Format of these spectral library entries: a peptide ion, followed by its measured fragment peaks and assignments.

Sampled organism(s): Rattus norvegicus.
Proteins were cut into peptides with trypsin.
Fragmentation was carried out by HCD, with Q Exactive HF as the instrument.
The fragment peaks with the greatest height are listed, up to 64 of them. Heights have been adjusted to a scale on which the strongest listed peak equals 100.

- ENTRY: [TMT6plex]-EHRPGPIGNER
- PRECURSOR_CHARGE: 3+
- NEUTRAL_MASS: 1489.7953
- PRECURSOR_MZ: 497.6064
Product m/z, height, Annotation
102.056, 12, immonium E
110.072, 47, immonium H
112.087, 27, immonium R-NH3
113.071, 9, 
115.087, 9, 
116.071, 10, 
144.049, 7, 
158.093, 14, y1-NH3
164.920, 9, 
175.119, 100, y1
197.824, 6, 
217.619, 72, 
230.171, 36, tag ion
245.077, 7, 
248.181, 29, 
251.025, 8, 
277.142, 8, 
297.795, 7, 
304.293, 10, 
318.179, 9, b3-NH3++
326.691, 17, b3++
327.684, 6, 
331.218, 12, a1
343.180, 9, y6++
345.868, 8, 
359.214, 33, b1
377.142, 17, 
391.220, 61, internal-HRP
411.983, 8, 
420.222, 12, y8++
433.298, 7, 
443.742, 10, b6-NH3++
452.240, 23, 
465.269, 15, 
465.737, 15, 
466.262, 11, 
475.224, 15, y4
475.910, 8, 
476.245, 11, 
489.250, 9, 
489.753, 10, y9-NH3++
491.935, 14, prec-NH3+++
492.262, 9, 
494.801, 9, 
495.287, 21, 
558.269, 9, 
566.802, 35, y10++
576.266, 15, 
588.310, 9, y5
594.329, 26, b9++
594.822, 9, 
635.346, 23, b3-NH3
644.854, 27, 
658.849, 17, b10++
666.839, 17, 
667.347, 35, y6-H2O
667.848, 36, 
685.366, 18, y6
699.414, 7, 
742.390, 18, y7
839.443, 54, y8
1290.598, 8, 
1429.447, 8, 
1471.635, 9, 
$$$$
Confidence: 0.99

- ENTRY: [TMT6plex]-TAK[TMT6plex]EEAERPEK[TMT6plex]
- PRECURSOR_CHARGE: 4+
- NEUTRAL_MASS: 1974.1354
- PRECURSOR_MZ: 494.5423
Product m/z, height, Annotation
102.056, 10, immonium E
110.072, 25, 
112.087, 20, immonium R-NH3
115.087, 11, 
115.597, 7, 
120.081, 9, 
151.860, 8, 
158.093, 9, 
160.034, 7, 
175.120, 50, 
200.780, 8, 
217.255, 57, 
217.289, 13, 
217.726, 11, 
217.745, 29, 
217.766, 23, 
217.786, 11, 
230.171, 59, tag ion
246.156, 38, 
248.181, 69, 
265.126, 8, 
301.689, 14, y3++
304.289, 10, 
361.187, 9, 
372.650, 8, 
376.278, 25, y1
379.741, 14, y4++
411.635, 8, 
444.782, 15, b4++
449.600, 9, 
455.235, 14, 
455.498, 8, 
458.600, 27, b8+++
473.273, 43, 
473.607, 48, 
479.263, 9, 
479.512, 9, 
479.780, 26, y6++
490.009, 15, 
490.260, 15, 
501.259, 11, 
509.302, 22, b5++
539.971, 12, 
540.300, 18, 
544.304, 19, y7++
544.820, 28, b6++
547.605, 8, 
582.669, 10, 
582.992, 10, 
600.655, 10, 
601.000, 13, 
601.668, 11, 
602.373, 53, y3
606.343, 43, 
606.681, 67, 
607.347, 100, 
609.347, 27, b7++
617.856, 9, 
654.331, 8, 
832.944, 10, 
943.761, 8, 
1089.339, 8, 
$$$$
Confidence: 0.99

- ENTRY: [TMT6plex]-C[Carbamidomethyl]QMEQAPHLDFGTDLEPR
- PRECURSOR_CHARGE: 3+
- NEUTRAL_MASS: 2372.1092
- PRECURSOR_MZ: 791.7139
Product m/z, height, Annotation
101.072, 16, immonium Q
110.072, 27, immonium H
120.081, 14, immonium F
175.119, 22, y1
207.124, 29, internal-PH-CO
217.739, 15, 
230.171, 73, tag ion
235.119, 35, internal-PH
248.182, 22, 
255.146, 15, y2-NH3
272.172, 100, y2
287.191, 14, 
376.276, 45, 
389.675, 18, 
405.718, 16, 
489.221, 12, 
514.299, 41, y4
518.259, 12, b2
574.334, 12, 
592.279, 28, 
598.336, 15, 
603.352, 17, 
606.278, 45, b8++
625.359, 19, 
626.393, 25, 
645.374, 20, 
649.303, 20, b3
650.315, 21, y11++
652.890, 16, 
698.849, 22, y12++
699.350, 22, y12++ isotope
704.405, 15, 
720.334, 35, b10++
747.471, 37, 
753.413, 38, 
760.433, 23, 
763.440, 17, 
769.388, 13, y7-H2O
773.427, 18, 
775.424, 35, 
778.342, 32, b4
782.438, 14, 
782.936, 15, 
783.429, 22, 
787.398, 21, y7
793.423, 20, 
810.432, 61, 
815.482, 18, 
906.403, 39, b5
930.409, 19, b14++
930.923, 21, 
931.569, 21, 
934.462, 37, y8
977.436, 79, b6
979.431, 15, 
1049.490, 48, y9
1051.487, 23, b16++
1162.577, 39, y10
1195.684, 55, 
1299.649, 12, 
1396.686, 15, y12
1424.740, 16, 
1425.745, 17, 
1452.776, 12, 
$$$$
Confidence: 0.99

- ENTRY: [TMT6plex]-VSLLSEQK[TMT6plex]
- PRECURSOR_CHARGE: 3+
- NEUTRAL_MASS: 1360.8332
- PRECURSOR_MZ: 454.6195
Product m/z, height, Annotation
101.072, 7, immonium Q
102.055, 10, immonium E
110.072, 11, 
120.081, 82, 
133.061, 8, 
136.076, 8, 
173.129, 5, 
175.120, 10, 
177.102, 17, 
184.097, 5, 
201.124, 5, 
205.098, 10, 
217.576, 6, 
230.171, 61, tag ion
248.104, 11, 
248.181, 10, 
294.189, 9, 
313.197, 33, 
320.125, 14, 
329.239, 9, b1
343.255, 7, 
376.276, 100, y1
377.147, 5, 
408.280, 5, 
416.274, 13, b2
424.250, 6, 
432.918, 48, 
456.340, 5, 
457.298, 7, 
470.245, 11, 
473.298, 5, 
474.294, 5, 
487.309, 14, y2-NH3
489.361, 36, 
490.310, 11, 
491.306, 15, 
501.300, 21, 
501.809, 7, 
504.336, 18, y2
505.328, 7, 
513.365, 6, 
529.356, 31, b3
543.349, 5, 
543.850, 20, 
557.849, 14, 
558.348, 23, 
570.305, 8, 
570.811, 9, 
571.309, 11, 
587.373, 17, 
588.362, 5, 
603.406, 11, 
604.392, 20, 
605.378, 10, 
633.380, 5, y3
637.880, 5, 
642.442, 14, b4
645.378, 6, 
661.409, 34, 
671.328, 6, 
672.358, 17, 
691.422, 6, 
711.463, 6, b5-H2O
720.409, 6, y4
$$$$
Confidence: 0.99

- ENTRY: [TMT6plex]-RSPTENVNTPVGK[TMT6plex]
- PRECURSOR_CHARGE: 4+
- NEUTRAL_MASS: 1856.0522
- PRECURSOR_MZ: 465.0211
Product m/z, height, Annotation
101.071, 6, 
102.056, 12, immonium E
104.052, 6, 
110.072, 60, 
112.087, 6, immonium R-NH3
115.086, 6, 
120.080, 8, 
136.076, 17, 
156.076, 9, 
158.091, 7, 
169.134, 22, 
175.120, 38, 
197.127, 7, 
217.196, 14, 
217.220, 8, 
217.499, 6, 
217.540, 6, 
230.171, 38, tag ion
245.126, 6, 
248.181, 30, 
251.152, 9, 
315.214, 15, y4++
326.189, 8, 
348.680, 17, 
358.230, 11, 
362.026, 13, 
376.276, 63, y1
400.721, 6, 
402.218, 9, 
427.232, 6, 
431.751, 7, 
432.083, 9, 
432.761, 60, 
433.302, 100, y2
438.264, 10, 
449.233, 6, b6-NH3++
456.247, 7, 
457.295, 6, 
457.750, 40, b6++
463.308, 10, 
475.337, 7, 
493.287, 28, 
506.779, 6, 
507.283, 30, b7++
508.277, 7, 
521.293, 23, 
522.287, 7, 
525.835, 11, 
532.367, 35, y3
564.304, 77, b8++
583.337, 7, 
584.306, 12, 
589.380, 7, 
592.331, 7, 
592.821, 18, 
593.307, 22, 
594.341, 6, 
600.833, 16, 
605.825, 14, b9-H2O++
614.830, 23, b9++
615.822, 6, 
618.380, 10, 
629.421, 31, y4
754.359, 12, 
$$$$
Confidence: 0.99